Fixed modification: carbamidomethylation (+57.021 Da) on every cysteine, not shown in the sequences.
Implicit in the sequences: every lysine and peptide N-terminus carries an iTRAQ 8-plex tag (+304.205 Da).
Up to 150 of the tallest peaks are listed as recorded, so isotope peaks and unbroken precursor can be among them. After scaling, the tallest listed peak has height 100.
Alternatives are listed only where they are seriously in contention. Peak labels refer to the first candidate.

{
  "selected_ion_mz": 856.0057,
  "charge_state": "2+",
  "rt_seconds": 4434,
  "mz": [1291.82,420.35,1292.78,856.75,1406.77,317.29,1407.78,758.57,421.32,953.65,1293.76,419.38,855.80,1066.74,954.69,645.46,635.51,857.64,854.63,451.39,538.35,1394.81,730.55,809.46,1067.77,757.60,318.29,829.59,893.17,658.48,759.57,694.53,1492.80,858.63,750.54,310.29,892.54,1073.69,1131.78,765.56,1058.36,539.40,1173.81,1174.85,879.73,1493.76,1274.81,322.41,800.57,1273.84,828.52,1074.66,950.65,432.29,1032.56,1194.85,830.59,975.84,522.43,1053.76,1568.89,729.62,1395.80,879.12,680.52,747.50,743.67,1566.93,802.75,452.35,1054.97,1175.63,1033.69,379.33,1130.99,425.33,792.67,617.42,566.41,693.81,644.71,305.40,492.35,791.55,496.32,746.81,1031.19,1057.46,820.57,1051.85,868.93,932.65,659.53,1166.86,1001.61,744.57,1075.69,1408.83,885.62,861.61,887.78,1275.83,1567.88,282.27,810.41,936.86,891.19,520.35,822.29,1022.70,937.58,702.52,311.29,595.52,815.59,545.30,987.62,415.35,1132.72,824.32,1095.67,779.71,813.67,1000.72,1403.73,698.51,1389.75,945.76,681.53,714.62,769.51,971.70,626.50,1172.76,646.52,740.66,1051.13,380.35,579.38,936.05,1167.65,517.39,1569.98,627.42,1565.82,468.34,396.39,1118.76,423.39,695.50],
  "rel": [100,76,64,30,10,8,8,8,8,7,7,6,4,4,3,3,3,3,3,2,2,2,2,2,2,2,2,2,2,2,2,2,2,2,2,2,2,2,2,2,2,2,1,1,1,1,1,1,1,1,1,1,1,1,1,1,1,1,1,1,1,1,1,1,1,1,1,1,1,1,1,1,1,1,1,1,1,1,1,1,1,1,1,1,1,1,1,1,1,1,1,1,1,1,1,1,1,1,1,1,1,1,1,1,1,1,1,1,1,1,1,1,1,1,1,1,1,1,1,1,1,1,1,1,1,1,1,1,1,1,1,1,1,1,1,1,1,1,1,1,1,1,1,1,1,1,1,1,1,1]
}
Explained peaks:
317.29	y3 +AAR
757.60	y7
953.65	y9 +VP
1066.74	y10 +L
1291.82	y12 +PQ
420.35	b1 +D
645.46	b3 +PQ
758.57	b4 +L
954.69	b6 +VP
1394.81	b10
730.55	a4
829.59	a5
421.32	b1 M+1
646.52	b3 M+1
759.57	b4 M+1
1067.77	y10 M+1
1292.78	y12 M+1
1395.80	b10 M+1
Candidate: DPQLVPVLIDAAR [99%]
Formula: C70[13C]7H131N20[15N]O22; Theoretical neutral mass: 1709.9983 Da; Precursor error: -0.8 ppm; Share of listed intensity explained: 60%; Bonds covered: 5 of 12; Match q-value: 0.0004

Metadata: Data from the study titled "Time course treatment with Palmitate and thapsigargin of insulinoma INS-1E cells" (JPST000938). The sample derives from Rattus rattus. Sample conditions: material: INS-1E insulinoma cells; strain: INS-1E. Digested with trypsin. Mass spectrometer LTQ Orbitrap Velos, fragmentation CID. Low-resolution MS/MS; allow 0.5 m/z on fragment masses.